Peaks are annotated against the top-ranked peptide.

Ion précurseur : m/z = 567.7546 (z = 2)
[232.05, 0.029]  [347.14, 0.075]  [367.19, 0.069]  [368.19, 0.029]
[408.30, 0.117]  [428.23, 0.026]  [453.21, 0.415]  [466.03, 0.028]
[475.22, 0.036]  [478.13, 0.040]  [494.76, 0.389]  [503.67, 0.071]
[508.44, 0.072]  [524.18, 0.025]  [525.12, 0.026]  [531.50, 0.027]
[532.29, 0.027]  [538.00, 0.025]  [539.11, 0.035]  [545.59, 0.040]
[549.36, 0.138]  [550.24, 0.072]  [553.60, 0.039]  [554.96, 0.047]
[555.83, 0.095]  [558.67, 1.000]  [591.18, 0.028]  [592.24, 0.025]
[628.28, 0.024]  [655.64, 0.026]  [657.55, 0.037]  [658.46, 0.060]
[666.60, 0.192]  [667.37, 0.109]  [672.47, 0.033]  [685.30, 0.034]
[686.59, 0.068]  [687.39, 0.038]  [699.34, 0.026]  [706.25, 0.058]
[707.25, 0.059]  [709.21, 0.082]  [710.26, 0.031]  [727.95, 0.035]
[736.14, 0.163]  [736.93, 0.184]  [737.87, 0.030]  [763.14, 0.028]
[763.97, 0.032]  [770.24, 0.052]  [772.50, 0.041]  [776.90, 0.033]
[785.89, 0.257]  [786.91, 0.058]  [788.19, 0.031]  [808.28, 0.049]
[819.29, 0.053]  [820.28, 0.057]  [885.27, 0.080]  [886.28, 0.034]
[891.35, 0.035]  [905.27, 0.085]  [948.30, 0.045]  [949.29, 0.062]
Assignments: y2 +GR 232.05; y8 949.29; b5 549.36; b6 +C[Carbamidomethyl] 709.21; y4-H2O 408.30; b8-H2O 885.27; precursor-H2O^2 558.67; b6 13C 710.26
Candidate peptides:
1) GQVYTC[Carbamidomethyl]GHGR (confidence 0.90)
PTMs: carbamidomethylation on C6
Theoretical neutral mass: 1133.5036 Da
Mass error: -7.9 ppm
Share of listed intensity explained: 29%
Bond coverage: 4 of 9
Protein: Inhibitor of Bruton tyrosine kinase (Ibtk, Q6ZPR6)
Neutral mass: 1133.495 Da

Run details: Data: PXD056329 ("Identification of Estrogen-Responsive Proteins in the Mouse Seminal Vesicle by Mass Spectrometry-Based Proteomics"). Sampled organism(s): Mus musculus. The sample: strain: CD-1; material: seminal vesicle; health: orchidectomized; treatment: vehicle (corn oil); time: 5 days daily injection, 24 h after last dose. The peptides result from digestion with trypsin. MS/MS acquired on LTQ Orbitrap Velos. Expect fragment mass errors of up to 0.5 m/z.